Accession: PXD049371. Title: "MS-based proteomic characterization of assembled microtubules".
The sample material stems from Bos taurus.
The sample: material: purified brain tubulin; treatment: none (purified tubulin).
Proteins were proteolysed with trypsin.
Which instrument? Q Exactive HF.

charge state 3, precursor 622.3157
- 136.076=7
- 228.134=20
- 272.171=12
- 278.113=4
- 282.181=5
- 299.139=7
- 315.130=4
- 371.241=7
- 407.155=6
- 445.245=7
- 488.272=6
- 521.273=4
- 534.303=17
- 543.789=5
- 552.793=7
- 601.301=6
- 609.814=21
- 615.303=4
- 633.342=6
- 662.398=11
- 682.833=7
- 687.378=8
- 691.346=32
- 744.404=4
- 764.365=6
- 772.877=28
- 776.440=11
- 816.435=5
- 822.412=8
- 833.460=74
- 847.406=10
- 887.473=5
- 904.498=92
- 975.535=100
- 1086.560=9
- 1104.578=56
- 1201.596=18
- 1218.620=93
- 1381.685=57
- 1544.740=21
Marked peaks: y7 = 687.378; y8 = 847.406; b4 = 521.273; b7 = 833.460; b6-H2O = 744.404; b7-NH3 = 816.435
Candidate sequences:
#1 [+42.0106]-EIVHLQAGQC[+57.0215]GNQIGAK (0.15)
#2 [+42.0106]-EIVHIQAGQC[+57.0215]GNQIGAK (0.15)
I/L variants: identical fragment masses.
Precursor neutral mass: 1863.925 Da